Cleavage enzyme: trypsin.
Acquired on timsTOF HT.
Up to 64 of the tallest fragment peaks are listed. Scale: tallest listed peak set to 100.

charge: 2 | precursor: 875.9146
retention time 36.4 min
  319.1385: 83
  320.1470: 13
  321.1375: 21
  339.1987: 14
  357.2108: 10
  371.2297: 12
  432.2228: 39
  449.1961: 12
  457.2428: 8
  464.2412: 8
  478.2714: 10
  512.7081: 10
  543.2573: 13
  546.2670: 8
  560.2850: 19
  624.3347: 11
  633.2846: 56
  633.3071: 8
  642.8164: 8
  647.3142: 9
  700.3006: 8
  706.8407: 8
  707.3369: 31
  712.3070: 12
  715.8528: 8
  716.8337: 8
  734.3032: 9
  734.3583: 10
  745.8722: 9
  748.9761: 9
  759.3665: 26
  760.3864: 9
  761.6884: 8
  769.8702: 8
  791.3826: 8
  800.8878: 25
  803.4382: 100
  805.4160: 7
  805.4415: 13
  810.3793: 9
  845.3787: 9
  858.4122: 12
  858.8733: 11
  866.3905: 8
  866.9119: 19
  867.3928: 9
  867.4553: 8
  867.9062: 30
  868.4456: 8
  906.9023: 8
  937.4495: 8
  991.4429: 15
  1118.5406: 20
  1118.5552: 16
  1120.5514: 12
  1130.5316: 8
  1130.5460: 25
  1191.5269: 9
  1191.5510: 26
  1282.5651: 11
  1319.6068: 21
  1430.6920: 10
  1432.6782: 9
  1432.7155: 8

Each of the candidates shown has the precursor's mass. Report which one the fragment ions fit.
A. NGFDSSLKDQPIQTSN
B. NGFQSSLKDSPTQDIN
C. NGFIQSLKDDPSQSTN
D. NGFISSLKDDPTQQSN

C, which is NGFIQSLKDDPSQSTN.

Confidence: very high, 99%
Annotated peaks: b3 319.1385; y3 321.1375; LKD internal 357.2108; b4 432.2228; y4 449.1961; b5-NH3 543.2573; b5 560.2850; y6 633.2846; b12-H2O^2+ 642.8164; b6 647.3142; b13-H2O^2+ 706.8407; b13-NH3^2+ 707.3369; b13^2+ 715.8528; b14^2+ 759.3665; b7 760.3864; b15-H2O^2+ 800.8878; y15-NH3^2+ 810.3793; precursor-H2O^2+ 866.9119; precursor-NH3^2+ 867.3928; y9 991.4429; b10 1118.5406; y11 1191.5510; y12 1319.6068; b13 1430.6920; y13 1432.6782